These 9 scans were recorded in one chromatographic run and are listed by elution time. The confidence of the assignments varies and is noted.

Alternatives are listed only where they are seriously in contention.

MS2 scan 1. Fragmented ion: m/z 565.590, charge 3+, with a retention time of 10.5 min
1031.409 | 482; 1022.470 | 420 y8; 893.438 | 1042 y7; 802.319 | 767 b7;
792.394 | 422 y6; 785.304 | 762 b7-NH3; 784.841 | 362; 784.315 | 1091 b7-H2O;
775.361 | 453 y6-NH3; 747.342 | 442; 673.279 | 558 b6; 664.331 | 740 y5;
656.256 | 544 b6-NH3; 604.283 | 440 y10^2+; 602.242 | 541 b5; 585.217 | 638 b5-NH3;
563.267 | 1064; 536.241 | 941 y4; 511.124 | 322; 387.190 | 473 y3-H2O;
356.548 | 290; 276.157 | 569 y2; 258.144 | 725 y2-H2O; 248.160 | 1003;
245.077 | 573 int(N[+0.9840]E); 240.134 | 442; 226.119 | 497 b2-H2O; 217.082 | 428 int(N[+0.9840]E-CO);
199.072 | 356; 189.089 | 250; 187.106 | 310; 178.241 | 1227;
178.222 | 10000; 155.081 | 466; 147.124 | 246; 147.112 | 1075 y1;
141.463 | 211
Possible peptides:
* KN[+0.9840]EDNAETQKMEEK (80%)
* KNEDN[+0.9840]AETQKMEEK (10%)

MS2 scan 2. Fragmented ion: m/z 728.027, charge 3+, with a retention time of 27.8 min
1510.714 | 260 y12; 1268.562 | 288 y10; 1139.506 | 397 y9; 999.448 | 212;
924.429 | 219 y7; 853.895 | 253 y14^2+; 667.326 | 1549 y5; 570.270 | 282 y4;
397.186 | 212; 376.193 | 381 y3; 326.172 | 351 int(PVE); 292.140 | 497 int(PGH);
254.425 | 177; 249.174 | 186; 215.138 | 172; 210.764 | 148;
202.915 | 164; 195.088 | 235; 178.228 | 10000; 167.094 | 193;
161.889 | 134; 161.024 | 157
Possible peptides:
* IAPGHPVEIETNEQPH[+57.0215]SNR (40%)
* something unlisted (60%)

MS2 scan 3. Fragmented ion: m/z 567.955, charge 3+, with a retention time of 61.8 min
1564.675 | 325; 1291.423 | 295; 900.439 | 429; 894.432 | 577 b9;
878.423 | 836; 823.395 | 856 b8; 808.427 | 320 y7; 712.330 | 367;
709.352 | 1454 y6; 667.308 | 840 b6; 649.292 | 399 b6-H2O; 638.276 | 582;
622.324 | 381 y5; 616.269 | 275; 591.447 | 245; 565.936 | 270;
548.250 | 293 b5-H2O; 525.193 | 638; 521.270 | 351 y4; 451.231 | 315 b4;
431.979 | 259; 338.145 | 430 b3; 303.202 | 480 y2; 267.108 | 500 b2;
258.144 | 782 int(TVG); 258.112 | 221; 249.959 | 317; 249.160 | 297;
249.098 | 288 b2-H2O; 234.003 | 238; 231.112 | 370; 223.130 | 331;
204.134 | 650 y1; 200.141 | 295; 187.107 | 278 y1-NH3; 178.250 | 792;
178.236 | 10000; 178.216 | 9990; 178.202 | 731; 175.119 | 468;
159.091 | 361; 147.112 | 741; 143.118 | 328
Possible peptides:
* EHALDTVGAVSTSMVK[+57.0215] (75%)
* something unlisted (25%)

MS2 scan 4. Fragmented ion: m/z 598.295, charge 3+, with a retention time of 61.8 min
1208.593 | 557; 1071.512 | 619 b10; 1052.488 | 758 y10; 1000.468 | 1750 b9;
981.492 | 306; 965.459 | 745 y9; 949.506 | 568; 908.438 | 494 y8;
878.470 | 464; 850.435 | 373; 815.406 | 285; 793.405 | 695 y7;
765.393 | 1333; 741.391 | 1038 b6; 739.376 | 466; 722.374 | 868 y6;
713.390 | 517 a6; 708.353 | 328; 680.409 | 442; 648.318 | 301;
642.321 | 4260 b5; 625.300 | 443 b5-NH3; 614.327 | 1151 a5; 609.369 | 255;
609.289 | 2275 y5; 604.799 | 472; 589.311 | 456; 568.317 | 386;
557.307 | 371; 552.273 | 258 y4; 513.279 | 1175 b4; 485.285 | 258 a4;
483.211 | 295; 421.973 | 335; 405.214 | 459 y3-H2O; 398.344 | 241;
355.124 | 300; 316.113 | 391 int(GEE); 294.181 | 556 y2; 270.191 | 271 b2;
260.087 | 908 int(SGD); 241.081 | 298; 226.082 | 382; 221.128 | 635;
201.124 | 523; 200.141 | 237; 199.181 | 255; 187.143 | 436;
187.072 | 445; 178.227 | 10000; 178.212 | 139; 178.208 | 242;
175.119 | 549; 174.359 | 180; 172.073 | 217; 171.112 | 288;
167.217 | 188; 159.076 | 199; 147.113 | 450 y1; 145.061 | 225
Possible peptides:
* RIS[+27.9949]QEVSGDALGEEFK (40%)
* RLS[+27.9949]QEVSGDALGEEFK (40%)
* [+27.9949]-RISQEVSGDALGEEFK (10%)

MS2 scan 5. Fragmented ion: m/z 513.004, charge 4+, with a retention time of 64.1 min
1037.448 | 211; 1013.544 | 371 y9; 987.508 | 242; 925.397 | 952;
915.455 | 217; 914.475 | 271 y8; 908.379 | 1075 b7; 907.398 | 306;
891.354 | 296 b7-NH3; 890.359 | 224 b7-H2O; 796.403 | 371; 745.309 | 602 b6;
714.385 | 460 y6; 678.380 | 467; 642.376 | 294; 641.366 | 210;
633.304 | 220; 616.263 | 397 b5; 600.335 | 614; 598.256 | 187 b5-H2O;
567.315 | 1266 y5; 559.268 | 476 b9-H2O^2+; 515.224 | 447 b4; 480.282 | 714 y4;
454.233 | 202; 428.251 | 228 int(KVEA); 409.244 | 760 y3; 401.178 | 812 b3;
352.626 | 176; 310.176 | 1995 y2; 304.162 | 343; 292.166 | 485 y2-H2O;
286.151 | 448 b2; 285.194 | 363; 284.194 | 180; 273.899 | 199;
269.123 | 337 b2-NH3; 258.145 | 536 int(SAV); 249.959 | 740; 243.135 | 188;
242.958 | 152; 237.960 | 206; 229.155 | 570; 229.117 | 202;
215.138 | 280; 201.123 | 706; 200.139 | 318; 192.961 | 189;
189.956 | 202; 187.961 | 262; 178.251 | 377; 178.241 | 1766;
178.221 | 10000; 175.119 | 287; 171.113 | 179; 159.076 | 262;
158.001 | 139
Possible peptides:
* ERN[+0.9840]NTEYKVEAFSAVYK (80%)
* ERNN[+0.9840]TEYKVEAFSAVYK (15%)
From protein: Small ribosomal subunit protein eS7z (RPS7A, Q9C514)

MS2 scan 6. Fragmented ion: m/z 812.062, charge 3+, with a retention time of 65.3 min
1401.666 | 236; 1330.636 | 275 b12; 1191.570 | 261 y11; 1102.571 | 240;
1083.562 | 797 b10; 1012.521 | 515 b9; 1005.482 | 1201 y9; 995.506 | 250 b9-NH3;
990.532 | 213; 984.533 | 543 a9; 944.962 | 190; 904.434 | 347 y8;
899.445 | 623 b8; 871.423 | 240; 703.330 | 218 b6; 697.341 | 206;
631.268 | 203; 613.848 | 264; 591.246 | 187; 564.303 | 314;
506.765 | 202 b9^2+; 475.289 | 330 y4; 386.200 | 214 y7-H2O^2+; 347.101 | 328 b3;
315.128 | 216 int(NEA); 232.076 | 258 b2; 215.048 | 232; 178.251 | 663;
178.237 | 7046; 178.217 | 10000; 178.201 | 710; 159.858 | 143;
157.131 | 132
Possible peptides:
* AC[+57.0215]DVTRPVIAC[+57.0215]SVTS[+27.9949]NEASQLK (80%)
* AC[+57.0215]DVTRPVIAC[+57.0215]SVTSNEAS[+27.9949]QLK (5%)
* something unlisted (15%)
From protein: Ribosomal protein L7Ae/L30e/S12e/Gadd45 family protein (At4g12600, F4JRD3)

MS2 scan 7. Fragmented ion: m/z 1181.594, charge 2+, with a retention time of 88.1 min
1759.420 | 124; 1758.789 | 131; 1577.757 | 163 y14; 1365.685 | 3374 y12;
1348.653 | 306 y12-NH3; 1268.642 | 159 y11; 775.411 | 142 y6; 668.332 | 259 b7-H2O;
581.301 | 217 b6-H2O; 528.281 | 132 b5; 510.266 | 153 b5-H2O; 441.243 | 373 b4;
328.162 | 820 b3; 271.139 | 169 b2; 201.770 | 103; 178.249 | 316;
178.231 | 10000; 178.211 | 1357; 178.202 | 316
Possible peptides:
* [+57.0215]-VNGLSASVPDPPPNANPNLEFR (40%)
* something unlisted (60%)

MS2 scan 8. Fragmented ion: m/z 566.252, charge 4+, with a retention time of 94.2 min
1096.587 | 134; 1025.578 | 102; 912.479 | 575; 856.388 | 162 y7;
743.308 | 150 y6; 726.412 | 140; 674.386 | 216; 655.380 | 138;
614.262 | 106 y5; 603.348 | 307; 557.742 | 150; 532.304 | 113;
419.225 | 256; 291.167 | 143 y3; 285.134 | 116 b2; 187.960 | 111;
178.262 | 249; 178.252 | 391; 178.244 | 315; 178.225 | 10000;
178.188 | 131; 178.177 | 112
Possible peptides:
* FHIDM[+15.9949]HTFC[+57.0215]TVLEYC[+57.0215]SGK selected as M+1 (90%)
Theoretical neutral mass: 2259.9751 Da; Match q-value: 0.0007; Order taken from the database: F1-H2, I3-V11, Y14-C15, S16-K18

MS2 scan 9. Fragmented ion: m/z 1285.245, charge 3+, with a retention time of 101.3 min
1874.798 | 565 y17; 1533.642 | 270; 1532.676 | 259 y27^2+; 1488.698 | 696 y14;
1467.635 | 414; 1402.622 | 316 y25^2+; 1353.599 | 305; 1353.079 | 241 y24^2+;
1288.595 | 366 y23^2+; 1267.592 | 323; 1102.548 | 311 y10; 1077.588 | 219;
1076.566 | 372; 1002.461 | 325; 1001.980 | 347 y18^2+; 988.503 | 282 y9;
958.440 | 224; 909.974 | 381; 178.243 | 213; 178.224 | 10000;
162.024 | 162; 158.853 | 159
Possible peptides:
* VTDASDSLMEVEEDTLDKPC[+57.0215]EPSSDNGLGQEELSR selected as M+1 (90%)
Theoretical neutral mass: 3851.6837 Da; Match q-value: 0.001; Order taken from the database: V1-L8, M9-E10, E13-D17, P19-E21, P22-D25, G27-R35

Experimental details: Sample source (organism): Arabidopsis thaliana. Experimental condition: strain: Col-0; method: IP-MS, 140 min gradient, Orbitrap. The digestion used trypsin. The data were collected using HCD fragmentation.